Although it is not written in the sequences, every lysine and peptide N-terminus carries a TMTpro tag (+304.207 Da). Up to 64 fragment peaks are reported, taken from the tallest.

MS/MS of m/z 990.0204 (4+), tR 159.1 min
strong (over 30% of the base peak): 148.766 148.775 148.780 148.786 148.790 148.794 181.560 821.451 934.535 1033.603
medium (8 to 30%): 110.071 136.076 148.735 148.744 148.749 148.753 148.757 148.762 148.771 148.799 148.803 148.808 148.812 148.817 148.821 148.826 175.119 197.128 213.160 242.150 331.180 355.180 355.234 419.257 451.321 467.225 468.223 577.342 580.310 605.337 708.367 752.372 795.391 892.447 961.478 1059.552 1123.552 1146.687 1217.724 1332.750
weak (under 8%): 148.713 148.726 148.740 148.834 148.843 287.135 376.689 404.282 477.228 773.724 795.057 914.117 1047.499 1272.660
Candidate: NWM[+15.9949]NSLGVNPHVNHLYADLQDALVILQLYER as its M+1 isotope (strong)
PTMs: oxidation on M3; Monoisotopic mass: 3955.0375 Da; Intensity explained: 35%; Bonds covered: 16 of 30; Protein: Plastin-3 (PLS3, P13797); Species: Homo sapiens; Neutral mass: 3956.052 Da (M+1 peak)
Matched peaks:
175.119: y1
467.225: y3
580.310: y4
708.367: y5
821.451: y6
934.535: y7
1033.603: y8
1146.687: y9
1217.724: y10
1332.750: y11
419.257: b1
605.337: b2
752.372: b3
1123.552: b7
892.447: b13(2+)
795.057: b18(3+)
287.135: y2-NH3
1059.552: b7-CH4SO
1272.660: b9-CH4SO
577.342: a2
355.234: int ILQ
110.071: imm(H)
136.076: imm(Y)
795.391: b18(3+) 13C

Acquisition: Sample: Homo sapiens. Recorded for this sample: strain: HEK293T; material: cell lysate; extract: DBIA-labelled cysteine peptides, streptavidin enrichment. Proteins were subjected to digestion with trypsin. Acquired on Orbitrap Eclipse with HCD.